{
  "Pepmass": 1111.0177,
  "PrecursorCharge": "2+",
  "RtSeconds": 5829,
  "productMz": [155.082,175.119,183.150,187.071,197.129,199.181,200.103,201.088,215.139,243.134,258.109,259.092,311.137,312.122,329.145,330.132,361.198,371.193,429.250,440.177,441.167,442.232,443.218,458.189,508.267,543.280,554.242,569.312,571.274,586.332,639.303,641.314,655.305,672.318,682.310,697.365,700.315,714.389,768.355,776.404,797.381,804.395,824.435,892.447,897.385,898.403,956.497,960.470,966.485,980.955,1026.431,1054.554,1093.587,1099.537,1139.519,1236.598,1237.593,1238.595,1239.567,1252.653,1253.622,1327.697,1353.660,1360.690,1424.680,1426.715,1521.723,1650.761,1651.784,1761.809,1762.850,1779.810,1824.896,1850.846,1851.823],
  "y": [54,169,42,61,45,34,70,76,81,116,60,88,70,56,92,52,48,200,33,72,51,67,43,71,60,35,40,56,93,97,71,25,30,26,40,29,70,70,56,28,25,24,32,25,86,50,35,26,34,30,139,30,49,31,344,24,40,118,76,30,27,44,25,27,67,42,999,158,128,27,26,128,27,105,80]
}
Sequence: LEQAEEPWVLEEEMFWR - 99%
Mods: none; Chemical formula: C102H145N23O31S; Monoisotopic mass: 2220.0198 Da; Error: +0.5 ppm; Observed mass: 2220.021 Da; Order taken from the database: L1-E2
What each peak is: {"175.119": "y1", "200.103": "int(QA)", "201.088": "int(AE)", "215.139": "a2", "243.134": "b2", "258.109": "int(EQ)", "259.092": "int(EE)", "311.137": "int(EQA-18)", "312.122": "int(AEE-18)", "329.145": "int(EQA)", "330.132": "int(AEE)", "361.198": "y2", "371.193": "b3", "442.232": "b4", "458.189": "int(EQAE)", "508.267": "y3", "543.280": "a5", "554.242": "b5-17", "571.274": "b5", "639.303": "y4", "672.318": "a6", "682.310": "b6-18", "700.315": "b6", "768.355": "y5", "797.381": "b7", "897.385": "y6", "980.955": "y15-18^2+", "1026.431": "y7", "1139.519": "y8", "1238.595": "y9", "1424.680": "y10", "1521.723": "y11", "1650.761": "y12", "1761.809": "y13-18", "1779.810": "y13", "1850.846": "y14"}

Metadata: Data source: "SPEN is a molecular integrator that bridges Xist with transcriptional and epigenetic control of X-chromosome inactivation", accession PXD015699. Species of origin: Mus musculus. The sample: material: nuclear extract; extract: GFP-trap immunoprecipitate. Protease for the digest: trypsin. Which instrument and fragmentation? Q Exactive HF-X and HCD.